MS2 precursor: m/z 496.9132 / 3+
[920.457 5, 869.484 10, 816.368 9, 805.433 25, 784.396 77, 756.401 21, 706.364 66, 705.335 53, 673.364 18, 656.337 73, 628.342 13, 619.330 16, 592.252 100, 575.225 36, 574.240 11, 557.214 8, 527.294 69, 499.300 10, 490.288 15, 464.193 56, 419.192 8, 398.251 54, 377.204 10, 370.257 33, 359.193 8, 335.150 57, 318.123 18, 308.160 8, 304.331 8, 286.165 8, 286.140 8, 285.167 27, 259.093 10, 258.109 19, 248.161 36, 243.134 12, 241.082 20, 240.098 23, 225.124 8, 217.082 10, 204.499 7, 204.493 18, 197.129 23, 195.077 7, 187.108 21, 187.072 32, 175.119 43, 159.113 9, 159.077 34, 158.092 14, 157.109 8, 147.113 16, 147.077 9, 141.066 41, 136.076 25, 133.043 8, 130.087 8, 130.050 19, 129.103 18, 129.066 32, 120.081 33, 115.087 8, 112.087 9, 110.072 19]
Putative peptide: RQIEEQLQEC[Carbamidomethyl]R - near certain, 99%
Mods: carbamidomethylation on C10
Chemical formula: C59H101N21O22S
Calculated mass: 1487.7151 Da
Intensity explained: 58%
Bond coverage: 9 of 10
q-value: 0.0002
Order not fixed by the main ion series: R1-Q2
Peak labels: 175.119 (y1), 335.150 (y2), 464.193 (y3), 592.252 (y4), 705.335 (y5), 285.167 (b2), 398.251 (b3), 527.294 (b4), 656.337 (b5), 784.396 (b6), 157.109 (y1-H2O), 158.092 (y1-NH3), 318.123 (y2-NH3), 574.240 (y4-H2O), 575.225 (y4-NH3), 816.368 (y6-NH3), 370.257 (a3), 499.300 (a4), 628.342 (a5), 756.401 (a6), 225.124 (IE-H2O internal), 240.098 (EQ-H2O internal), 241.082 (EE-H2O internal), 243.134 (IE internal), 258.109 (EQ internal), 259.093 (EE internal), 112.087 (Imm-R-NH3), 133.043 (Imm-C(cam))

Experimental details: Protease for the digest: trypsin. Mass spectrometer used: Q Exactive.